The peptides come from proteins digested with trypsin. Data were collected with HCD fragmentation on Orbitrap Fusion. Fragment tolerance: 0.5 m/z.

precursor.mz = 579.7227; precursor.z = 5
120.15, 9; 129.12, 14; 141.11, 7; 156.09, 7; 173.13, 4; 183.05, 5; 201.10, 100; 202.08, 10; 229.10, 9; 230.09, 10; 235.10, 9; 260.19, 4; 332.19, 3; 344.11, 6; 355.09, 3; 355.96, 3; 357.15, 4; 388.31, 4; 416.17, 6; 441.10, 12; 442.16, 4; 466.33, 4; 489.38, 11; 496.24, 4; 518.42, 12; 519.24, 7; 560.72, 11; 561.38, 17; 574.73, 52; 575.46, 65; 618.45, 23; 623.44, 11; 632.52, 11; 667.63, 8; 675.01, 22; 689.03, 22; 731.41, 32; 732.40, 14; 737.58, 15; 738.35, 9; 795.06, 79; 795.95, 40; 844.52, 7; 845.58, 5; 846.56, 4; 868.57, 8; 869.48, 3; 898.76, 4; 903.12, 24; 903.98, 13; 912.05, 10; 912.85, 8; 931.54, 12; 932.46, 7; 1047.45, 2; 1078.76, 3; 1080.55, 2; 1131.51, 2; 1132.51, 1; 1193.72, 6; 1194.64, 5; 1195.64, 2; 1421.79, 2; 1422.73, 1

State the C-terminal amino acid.
K, lysine.

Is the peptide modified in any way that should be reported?
No.

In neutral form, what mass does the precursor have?
Result 2893.577 Da; calc: (m/z − 1.00728) × 5.

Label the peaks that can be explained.
260.19 is y2, 388.31 is y3, 489.38 is y4, 618.45 is y5, 731.41 is y6, 844.52 is y7, 931.54 is y8, 466.33 is y8++, 1078.76 is y9, 1193.72 is y10, 1421.79 is y12, 229.10 is b2, 632.52 is b12++, 689.03 is b13++, 737.58 is b14++, 129.12 is y1-H2O, 623.44 is b12-H2O++, 201.10 is a2, 120.15 is immonium F, 732.40 is y6 13C, 932.46 is y8 13C, 1422.73 is y12 13C

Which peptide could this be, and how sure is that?
DLPRIEGRPGATLPPMDFSILETKLK (almost certain, 99%)

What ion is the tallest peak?
Peak at m/z 201.10, assigned a2: the first 2 residues (DL), charge 1+, minus CO.

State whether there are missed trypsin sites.
2, namely after R4 and K24.